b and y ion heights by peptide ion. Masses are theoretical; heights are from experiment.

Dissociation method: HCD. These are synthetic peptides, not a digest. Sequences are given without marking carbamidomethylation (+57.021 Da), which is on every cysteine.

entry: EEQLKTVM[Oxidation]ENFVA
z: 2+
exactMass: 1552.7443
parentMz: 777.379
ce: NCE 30
ions:
  - [189.123, 310, "y2"]
  - [259.092, 140, "b2"]
  - [336.192, 30, "y3"]
  - [387.151, 340, "b3"]
  - [488.244, 30, "b8^2"]
  - [500.235, 180, "b4"]
  - [552.766, 80, "b9^2"]
  - [609.787, 360, "b10^2"]
  - [628.330, 60, "b5"]
  - [683.321, 1000, "b11^2"]
  - [729.378, 90, "b6"]
  - [828.446, 150, "b7"]
  - [975.482, 130, "b8"]
  - [1054.524, 40, "y9"]
  - [1104.524, 130, "b9"]
  - [1218.567, 350, "b10"]
  - [1365.635, 130, "b11"]

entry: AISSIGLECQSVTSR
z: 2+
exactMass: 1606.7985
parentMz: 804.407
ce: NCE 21
ions:
  - [175.119, 40, "y1"]
  - [185.128, 120, "b2"]
  - [262.151, 100, "y2"]
  - [272.160, 60, "b3"]
  - [359.193, 150, "b4"]
  - [363.199, 280, "y3"]
  - [462.267, 70, "y4"]
  - [472.277, 130, "b5"]
  - [529.298, 80, "b6"]
  - [549.299, 140, "y5"]
  - [568.772, 30, "y10^2"]
  - [625.314, 100, "y11^2"]
  - [642.382, 100, "b7"]
  - [668.830, 130, "y12^2"]
  - [677.358, 90, "y6"]
  - [712.346, 420, "y13^2"]
  - [768.888, 30, "y14^2"]
  - [771.425, 70, "b8"]
  - [837.388, 270, "y7"]
  - [931.455, 20, "b9"]
  - [966.431, 430, "y8"]
  - [1059.514, 50, "b10"]
  - [1079.515, 160, "y9"]
  - [1136.536, 1000, "y10"]
  - [1146.546, 30, "b11"]
  - [1245.614, 50, "b12"]
  - [1249.620, 100, "y11"]
  - [1336.653, 50, "y12"]
  - [1346.662, 30, "b13"]
  - [1423.685, 120, "y13"]

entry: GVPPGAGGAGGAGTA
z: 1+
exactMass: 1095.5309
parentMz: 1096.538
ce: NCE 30
ions:
  - [254.150, 40, "b3"]
  - [351.203, 20, "b4"]
  - [408.224, 10, "b5"]
  - [433.204, 10, "y6"]
  - [479.261, 50, "b6"]
  - [504.241, 10, "y7"]
  - [536.283, 30, "b7"]
  - [561.263, 20, "y8"]
  - [593.304, 30, "b8"]
  - [618.284, 50, "y9"]
  - [664.341, 80, "b9"]
  - [689.321, 20, "y10"]
  - [721.363, 30, "b10"]
  - [746.343, 20, "y11"]
  - [778.384, 40, "b11"]
  - [843.396, 1000, "y12"]
  - [849.421, 90, "b12"]
  - [906.443, 30, "b13"]
  - [1007.490, 30, "b14"]

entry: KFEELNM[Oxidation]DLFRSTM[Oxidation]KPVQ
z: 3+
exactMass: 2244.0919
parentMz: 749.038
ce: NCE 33
ions:
  - [147.076, 980, "y1"]
  - [246.145, 192, "y2"]
  - [276.171, 231, "b2"]
  - [343.198, 1000, "y3"]
  - [405.213, 135, "b3"]
  - [471.293, 115, "y4"]
  - [534.256, 77, "b4"]
  - [611.834, 77, "y10^2"]
  - [647.340, 115, "b5"]
  - [669.348, 38, "y11^2"]
  - [719.376, 19, "y6"]
  - [720.353, 38, "b11^2"]
  - [742.865, 38, "y12^2"]
  - [761.383, 38, "b6"]
  - [799.887, 58, "y13^2"]
  - [806.408, 38, "y7"]
  - [814.393, 58, "b13^2"]
  - [856.429, 115, "y14^2"]
  - [920.950, 115, "y15^2"]
  - [951.958, 96, "b15^2"]
  - [985.471, 77, "y16^2"]
  - [1023.445, 58, "b8"]
  - [1059.006, 58, "y17^2"]
  - [1222.661, 19, "y10"]

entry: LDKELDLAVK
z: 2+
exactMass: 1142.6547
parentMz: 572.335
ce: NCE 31
ions:
  - [147.113, 560, "y1"]
  - [229.118, 190, "b2"]
  - [246.181, 310, "y2"]
  - [317.218, 130, "y3"]
  - [357.213, 90, "b3"]
  - [414.229, 20, "b7^2"]
  - [430.302, 350, "y4"]
  - [458.279, 1000, "y8^2"]
  - [486.256, 270, "b4"]
  - [515.793, 630, "y9^2"]
  - [545.329, 250, "y5"]
  - [599.340, 120, "b5"]
  - [658.413, 570, "y6"]
  - [714.367, 210, "b6"]
  - [787.456, 980, "y7"]
  - [827.451, 90, "b7"]
  - [898.488, 220, "b8"]
  - [915.551, 350, "y8"]
  - [997.556, 90, "b9"]
  - [1030.578, 230, "y9"]

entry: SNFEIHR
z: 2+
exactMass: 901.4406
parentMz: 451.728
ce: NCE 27
ions:
  - [175.119, 380, "y1"]
  - [202.082, 960, "b2"]
  - [277.656, 10, "y4^2"]
  - [312.178, 500, "y2"]
  - [349.151, 160, "b3"]
  - [351.190, 490, "y5^2"]
  - [408.212, 210, "y6^2"]
  - [425.262, 840, "y3"]
  - [478.193, 100, "b4"]
  - [554.305, 840, "y4"]
  - [591.277, 20, "b5"]
  - [701.373, 1000, "y5"]
  - [728.336, 20, "b6"]
  - [815.416, 30, "y6"]

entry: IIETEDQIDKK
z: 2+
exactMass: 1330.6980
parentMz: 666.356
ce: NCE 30
ions:
  - [147.113, 70, "y1"]
  - [227.175, 450, "b2"]
  - [275.208, 210, "y2"]
  - [356.218, 80, "b3"]
  - [390.235, 90, "y3"]
  - [457.266, 30, "b4"]
  - [488.751, 70, "y8^2"]
  - [503.319, 50, "y4"]
  - [553.272, 270, "y9^2"]
  - [609.814, 300, "y10^2"]
  - [631.377, 120, "y5"]
  - [701.335, 20, "b6"]
  - [746.404, 150, "y6"]
  - [829.394, 30, "b7"]
  - [875.447, 140, "y7"]
  - [976.495, 450, "y8"]
  - [1057.505, 10, "b9"]
  - [1105.537, 1000, "y9"]
  - [1218.621, 110, "y10"]

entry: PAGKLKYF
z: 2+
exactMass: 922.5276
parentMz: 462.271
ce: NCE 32
ions:
  - [166.086, 420, "y1"]
  - [169.097, 460, "b2"]
  - [226.119, 130, "b3"]
  - [329.150, 430, "y2"]
  - [354.214, 400, "b4"]
  - [379.732, 650, "b7^2"]
  - [457.245, 440, "y3"]
  - [467.298, 240, "b5"]
  - [570.329, 210, "y4"]
  - [755.445, 560, "y6"]
  - [826.482, 1000, "y7"]

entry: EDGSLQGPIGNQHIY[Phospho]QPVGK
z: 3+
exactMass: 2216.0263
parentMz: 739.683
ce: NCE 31
ions:
  - [147.113, 80, "y1"]
  - [204.134, 450, "y2"]
  - [245.077, 80, "b2"]
  - [302.098, 40, "b3"]
  - [303.203, 30, "y3"]
  - [389.130, 100, "b4"]
  - [400.255, 410, "y4"]
  - [502.214, 50, "b5"]
  - [511.247, 20, "y8^2"]
  - [528.314, 30, "y5"]
  - [630.273, 20, "b6"]
  - [632.298, 40, "y10^2"]
  - [660.808, 410, "y11^2"]
  - [687.294, 10, "b7"]
  - [717.350, 70, "y12^2"]
  - [765.877, 320, "y13^2"]
  - [771.344, 170, "y6"]
  - [794.388, 1000, "y14^2"]
  - [884.428, 90, "y7"]
  - [897.431, 50, "b9"]
  - [914.959, 80, "y16^2"]
  - [958.475, 20, "y17^2"]
  - [986.986, 30, "y18^2"]
  - [1021.487, 90, "y8"]
  - [1320.610, 70, "y11"]

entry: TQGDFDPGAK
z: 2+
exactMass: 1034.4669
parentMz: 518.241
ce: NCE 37
ions:
  - [147.113, 40, "y1"]
  - [218.150, 60, "y2"]
  - [230.114, 110, "b2"]
  - [244.129, 40, "y5^2"]
  - [275.171, 70, "y3"]
  - [287.135, 10, "b3"]
  - [372.224, 1000, "y4"]
  - [487.251, 30, "y5"]
  - [634.320, 30, "y6"]
  - [749.346, 10, "y7"]
  - [806.368, 90, "y8"]

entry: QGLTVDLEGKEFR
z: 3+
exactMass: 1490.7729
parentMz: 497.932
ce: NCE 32
ions:
  - [175.119, 150, "y1"]
  - [186.087, 90, "b2"]
  - [290.166, 30, "y4^2"]
  - [299.171, 50, "b3"]
  - [318.677, 250, "y5^2"]
  - [322.187, 200, "y2"]
  - [383.198, 350, "y6^2"]
  - [400.219, 20, "b4"]
  - [439.740, 430, "y7^2"]
  - [451.230, 360, "y3"]
  - [497.254, 1000, "y8^2"]
  - [546.788, 590, "y9^2"]
  - [579.325, 120, "y4"]
  - [597.312, 740, "y10^2"]
  - [614.314, 40, "b6"]
  - [636.346, 910, "y5"]
  - [653.854, 100, "y11^2"]
  - [682.364, 60, "y12^2"]
  - [765.389, 490, "y6"]
  - [878.473, 170, "y7"]
  - [993.500, 330, "y8"]
  - [1092.568, 40, "y9"]
  - [1193.616, 20, "y10"]